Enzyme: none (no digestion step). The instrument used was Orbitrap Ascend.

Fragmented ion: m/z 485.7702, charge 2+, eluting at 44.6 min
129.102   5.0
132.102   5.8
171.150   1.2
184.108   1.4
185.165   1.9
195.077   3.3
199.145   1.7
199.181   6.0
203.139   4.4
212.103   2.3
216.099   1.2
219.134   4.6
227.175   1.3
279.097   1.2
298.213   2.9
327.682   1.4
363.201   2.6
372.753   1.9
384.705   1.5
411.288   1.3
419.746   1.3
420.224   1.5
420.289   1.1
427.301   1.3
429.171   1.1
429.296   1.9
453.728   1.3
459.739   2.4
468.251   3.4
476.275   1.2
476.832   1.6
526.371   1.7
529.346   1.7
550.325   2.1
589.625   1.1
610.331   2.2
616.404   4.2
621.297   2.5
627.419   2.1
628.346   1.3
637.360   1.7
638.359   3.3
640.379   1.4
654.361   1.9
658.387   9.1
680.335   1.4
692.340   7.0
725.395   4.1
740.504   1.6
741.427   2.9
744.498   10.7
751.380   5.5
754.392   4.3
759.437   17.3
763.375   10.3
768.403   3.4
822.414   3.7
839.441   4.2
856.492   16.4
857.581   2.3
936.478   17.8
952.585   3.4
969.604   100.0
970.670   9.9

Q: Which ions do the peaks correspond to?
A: 759.437 -> y7 | 856.492 -> y8 | 658.387 -> y6 | 132.102 -> y1 | 751.380 -> b7-NH3 | 203.139 -> y2 | 839.441 -> b8 | 822.414 -> b8-NH3 | 768.403 -> b7 | 195.077 -> b2-NH3 | 741.427 -> y7-H2O | 212.103 -> b2 | 654.361 -> int. PTERVA | 529.346 -> y5 | 420.224 -> b8^2 | 384.705 -> b7^2 | 680.335 -> b6-NH3 | 640.379 -> y6-H2O | 184.108 -> a2 | 419.746 -> y8-H2O^2

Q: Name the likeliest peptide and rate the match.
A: NPTERVAAL
Confidence: almost certain, 99%

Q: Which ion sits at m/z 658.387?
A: m/z 658.387: y6, the last 6 residues (ERVAAL), charge 1+.

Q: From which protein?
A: Uncharacterized protein KIAA2013 (KIAA2013, Q8IYS2), residues 210 to 218.